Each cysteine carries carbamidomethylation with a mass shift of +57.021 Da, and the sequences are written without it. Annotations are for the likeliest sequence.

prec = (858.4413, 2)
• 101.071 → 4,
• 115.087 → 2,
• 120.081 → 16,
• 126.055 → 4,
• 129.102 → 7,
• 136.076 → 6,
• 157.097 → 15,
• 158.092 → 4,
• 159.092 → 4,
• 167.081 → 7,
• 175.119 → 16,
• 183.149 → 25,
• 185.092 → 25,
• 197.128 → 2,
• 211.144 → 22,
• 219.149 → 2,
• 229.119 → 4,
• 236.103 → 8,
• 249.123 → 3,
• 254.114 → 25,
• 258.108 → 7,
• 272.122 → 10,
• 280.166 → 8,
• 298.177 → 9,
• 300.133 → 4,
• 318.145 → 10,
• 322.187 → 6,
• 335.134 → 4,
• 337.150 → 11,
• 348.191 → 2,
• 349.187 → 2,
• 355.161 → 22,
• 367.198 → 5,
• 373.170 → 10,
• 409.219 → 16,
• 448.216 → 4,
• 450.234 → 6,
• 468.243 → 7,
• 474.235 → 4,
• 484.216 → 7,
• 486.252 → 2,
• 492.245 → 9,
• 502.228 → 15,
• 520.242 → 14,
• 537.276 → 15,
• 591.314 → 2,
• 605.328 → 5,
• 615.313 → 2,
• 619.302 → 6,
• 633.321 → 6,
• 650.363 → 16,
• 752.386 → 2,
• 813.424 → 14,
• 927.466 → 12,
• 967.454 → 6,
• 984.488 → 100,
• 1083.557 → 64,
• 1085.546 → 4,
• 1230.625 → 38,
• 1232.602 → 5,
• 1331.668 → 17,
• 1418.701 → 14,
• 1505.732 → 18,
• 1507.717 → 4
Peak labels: 175.119 [y1], 322.187 [y2], 409.219 [y3], 537.276 [y4], 650.363 [y5], 813.424 [y6], 927.466 [y7], 984.488 [y8], 1083.557 [y9], 1230.625 [y10], 1331.668 [y11], 1418.701 [y12], 1505.732 [y13], 211.144 [b2], 298.177 [b3], 486.252 [b5], 633.321 [b6], 158.092 [y1-NH3], 967.454 [y8-NH3], 280.166 [b3-H2O], 367.198 [b4-H2O], 468.243 [b5-H2O], 615.313 [b6-H2O], 183.149 [a2], 605.328 [a6], 129.102 [int. VG-CO], 157.097 [int. VG], 167.081 [int. PS-H2O], 185.092 [int. PS], 249.123 [int. TF], 254.114 [int. PSS-H2O], 272.122 [int. PSS], 335.134 [int. GNY], 348.191 [int. TFV], 373.170 [int. PSST], 448.216 [int. GNYL], 492.245 [int. YLQS], 520.242 [int. PSSTF], 101.071 [immonium Q], 120.081 [immonium F], 136.076 [immonium Y]
Possible identities: {"LPSSTFVGNYLQSFR": "99%"}
Modifications: none
Precursor error: +0.1 ppm
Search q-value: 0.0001
Source protein: Mitochondrial import receptor subunit tom70 (tom70, P23231)
Residues: 267-281
Residues the ladder does not order: L1-P2

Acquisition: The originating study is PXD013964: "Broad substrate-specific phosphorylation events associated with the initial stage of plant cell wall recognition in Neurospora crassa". The sample was sourced from Neurospora crassa. Sample conditions: strain: FGSC 2489; genotype: wild type; medium: Vogel's salts, pre-grown on 2% sucrose; treatment: glucomannodextrins; dose: 2 mM; time: 2 minute. The peptides come from proteins digested with trypsin. Mass spectrometer used: Q Exactive.